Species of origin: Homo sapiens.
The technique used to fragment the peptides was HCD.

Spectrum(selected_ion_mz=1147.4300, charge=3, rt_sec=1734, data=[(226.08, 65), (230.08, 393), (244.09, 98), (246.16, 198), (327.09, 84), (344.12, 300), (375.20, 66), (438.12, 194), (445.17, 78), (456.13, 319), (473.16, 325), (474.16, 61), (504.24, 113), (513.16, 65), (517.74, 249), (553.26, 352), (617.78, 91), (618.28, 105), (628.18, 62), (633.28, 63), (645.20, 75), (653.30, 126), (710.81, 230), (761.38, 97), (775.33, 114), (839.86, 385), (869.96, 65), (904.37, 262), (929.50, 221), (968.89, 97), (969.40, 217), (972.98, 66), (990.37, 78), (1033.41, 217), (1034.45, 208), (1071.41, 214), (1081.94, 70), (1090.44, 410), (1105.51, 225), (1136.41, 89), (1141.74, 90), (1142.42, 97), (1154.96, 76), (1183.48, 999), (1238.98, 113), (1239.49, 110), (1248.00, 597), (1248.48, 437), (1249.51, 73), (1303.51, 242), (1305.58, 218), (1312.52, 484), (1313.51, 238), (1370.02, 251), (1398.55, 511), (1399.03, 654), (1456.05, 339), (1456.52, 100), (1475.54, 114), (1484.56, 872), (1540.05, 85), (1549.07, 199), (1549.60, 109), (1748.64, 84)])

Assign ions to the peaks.
| m/z | ion |
|---|---|
| 246.16 | y2 |
| 375.20 | y3 |
| 504.24 | y4 |
| 633.28 | y5 |
| 761.38 | y6 |
| 517.74 | y9 2+ |
| 1105.51 | y10 |
| 553.26 | y10 2+ |
| 617.78 | y11 2+ |
| 1305.58 | y12 |
| 653.30 | y12 2+ |
| 710.81 | y13 2+ |
| 775.33 | y14 2+ |
| 839.86 | y15 2+ |
| 904.37 | y16 2+ |
| 968.89 | y17 2+ |
| 1033.41 | y18 2+ |
| 1090.44 | y19 2+ |
| 1154.96 | y20 2+ |
| 1183.48 | y21 2+ |
| 1248.00 | y22 2+ |
| 1312.52 | y23 2+ |
| 1370.02 | y24 2+ |
| 1398.55 | y25 2+ |
| 1456.05 | y26 2+ |
| 1484.56 | y27 2+ |
| 1549.07 | y28 2+ |
| 230.08 | b2 |
| 344.12 | b3 |
| 473.16 | b4 |
| 645.20 | b6 |
| 1081.94 | y19-NH3 2+ |
| 1238.98 | y22-H2O 2+ |
| 1239.49 | y22-NH3 2+ |
| 1303.51 | y23-H2O 2+ |
| 1475.54 | y27-H2O 2+ |
| 1540.05 | y28-H2O 2+ |
| 327.09 | b3-NH3 |
| 456.13 | b4-NH3 |
| 513.16 | b5-NH3 |
| 628.18 | b6-NH3 |
| 445.17 | a4 |
| 1141.74 | parent-NH3 3+ |
| 226.08 | internal-NE-H2O |
| 244.09 | internal-NE |
| 969.40 | y17 2+ isotope |

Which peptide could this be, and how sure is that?
DNNEGDGDEEGENEEEEEDAEAGSEKEEEAR
Reliability: 99%

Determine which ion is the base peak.
m/z 1183.48, ion y21 2+, the last 21 residues (GENEEEEEDAEAGSEKEEEAR), charge 2+.